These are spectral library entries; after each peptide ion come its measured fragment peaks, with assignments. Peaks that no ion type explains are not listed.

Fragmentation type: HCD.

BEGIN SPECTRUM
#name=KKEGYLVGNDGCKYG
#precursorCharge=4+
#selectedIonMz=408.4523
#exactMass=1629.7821
Ion m/z    height     assignment
129.102    1.00       b2 2+
136.075    0.79       immonium Y
264.116    0.05       y5 2+
289.131    0.12       GCK internal
360.206    0.22       b6 2+
438.249    0.05       b8 2+
470.207    0.18       y4
495.273    0.14       b9 2+
527.226    0.22       y5
544.274    0.05       b10-NH3 2+
572.292    0.23       b11-H2O 2+
606.320    0.08       b5
642.251    0.08       y6
702.377    0.04       b6-NH3
719.404    0.22       b6
818.472    0.08       b7
875.497    0.04       b8
END SPECTRUM
Est. probability: 0.99